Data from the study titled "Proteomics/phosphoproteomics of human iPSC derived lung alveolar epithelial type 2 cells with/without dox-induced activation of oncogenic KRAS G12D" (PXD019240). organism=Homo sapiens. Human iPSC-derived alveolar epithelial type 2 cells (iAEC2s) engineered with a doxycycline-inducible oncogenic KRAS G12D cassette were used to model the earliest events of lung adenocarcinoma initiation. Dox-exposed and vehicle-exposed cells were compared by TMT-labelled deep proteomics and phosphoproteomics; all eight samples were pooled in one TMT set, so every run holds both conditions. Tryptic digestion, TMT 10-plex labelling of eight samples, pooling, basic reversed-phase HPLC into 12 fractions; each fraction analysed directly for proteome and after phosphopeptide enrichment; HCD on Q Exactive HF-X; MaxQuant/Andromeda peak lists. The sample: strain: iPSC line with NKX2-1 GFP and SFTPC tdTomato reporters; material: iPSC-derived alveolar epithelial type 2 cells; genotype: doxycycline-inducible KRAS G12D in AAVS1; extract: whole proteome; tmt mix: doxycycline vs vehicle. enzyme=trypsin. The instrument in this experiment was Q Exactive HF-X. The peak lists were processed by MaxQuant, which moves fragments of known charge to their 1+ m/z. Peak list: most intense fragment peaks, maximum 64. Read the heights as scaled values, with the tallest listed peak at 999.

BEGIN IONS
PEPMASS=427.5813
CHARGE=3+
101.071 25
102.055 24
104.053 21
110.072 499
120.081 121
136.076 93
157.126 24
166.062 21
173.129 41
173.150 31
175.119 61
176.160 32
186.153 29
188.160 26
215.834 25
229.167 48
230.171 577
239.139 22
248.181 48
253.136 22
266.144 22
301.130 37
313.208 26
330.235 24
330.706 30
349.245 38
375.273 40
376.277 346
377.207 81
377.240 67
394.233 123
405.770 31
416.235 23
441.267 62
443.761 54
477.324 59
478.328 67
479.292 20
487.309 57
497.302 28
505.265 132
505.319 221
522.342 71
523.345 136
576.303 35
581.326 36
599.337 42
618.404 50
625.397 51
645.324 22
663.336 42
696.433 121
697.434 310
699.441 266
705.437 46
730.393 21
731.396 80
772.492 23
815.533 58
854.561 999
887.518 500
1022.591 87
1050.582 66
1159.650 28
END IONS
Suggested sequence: [+229.1629]-M[+15.9949]QASIEK[+229.1629] (99%)
Mass error: +0.7 ppm
Explained intensity: 28%
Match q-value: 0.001
Protein: Nucleophosmin (NPM1, P06748)
Protein positions: 251-257
Precursor neutral mass: 1279.722 Da
Order not shown by the fragments: none
Ions assigned:
- Q immonium, 101.071
- E immonium, 102.055
- M immonium, 104.053
- cleaved tag, 230.171
- y1, 376.277
- b1, 377.207
- b2-CH4SO, 441.267
- y6-H2O 2+, 443.761
- y2-H2O, 487.309
- b2, 505.265
- y2, 505.319
- b3, 576.303
- b4-CH4SO, 599.337
- y3, 618.404
- b4-H2O, 645.324
- b4, 663.336
- y4, 705.437